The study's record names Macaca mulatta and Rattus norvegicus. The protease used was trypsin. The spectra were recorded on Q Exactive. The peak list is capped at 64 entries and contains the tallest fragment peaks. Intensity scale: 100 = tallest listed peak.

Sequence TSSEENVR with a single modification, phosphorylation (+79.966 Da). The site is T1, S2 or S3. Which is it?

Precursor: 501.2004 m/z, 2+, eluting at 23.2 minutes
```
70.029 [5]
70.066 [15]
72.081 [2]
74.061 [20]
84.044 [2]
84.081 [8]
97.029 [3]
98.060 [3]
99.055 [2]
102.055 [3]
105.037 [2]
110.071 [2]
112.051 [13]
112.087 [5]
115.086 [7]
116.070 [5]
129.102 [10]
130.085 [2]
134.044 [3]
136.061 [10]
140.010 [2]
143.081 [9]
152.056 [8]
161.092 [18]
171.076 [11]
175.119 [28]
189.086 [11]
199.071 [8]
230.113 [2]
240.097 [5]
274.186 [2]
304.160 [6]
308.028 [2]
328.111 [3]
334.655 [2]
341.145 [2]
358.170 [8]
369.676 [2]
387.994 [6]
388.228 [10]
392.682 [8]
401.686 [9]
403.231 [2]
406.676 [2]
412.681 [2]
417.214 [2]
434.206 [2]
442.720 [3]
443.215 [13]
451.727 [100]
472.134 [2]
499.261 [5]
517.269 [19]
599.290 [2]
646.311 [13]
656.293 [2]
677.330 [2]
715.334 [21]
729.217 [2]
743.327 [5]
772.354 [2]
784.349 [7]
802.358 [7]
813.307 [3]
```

Fits S3, not S2: b2 at 189.086 and y6 at 813.307. Judged by b2 at 189.086 and y6 at 813.307, the fit is to S3 and not to T1. The site of modification is S3; the peptide is TSS(ph)EENVR.

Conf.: confident, 99%
Explained peaks: 175.12 [y1], 274.19 [y2], 388.23 [y3], 517.27 [y4], 646.31 [y5], 813.31 [y6], 189.09 [b2], 499.26 [y4-18], 715.33 [y6-98], 358.17 [y6-98^2], 802.36 [y7-98], 401.69 [y7-98^2], 171.08 [b2-18], 74.06 [a1], 161.09 [a2], 72.08 [V immonium], 84.04 [E-18 immonium], 102.06 [E immonium], 112.09 [R-17 immonium]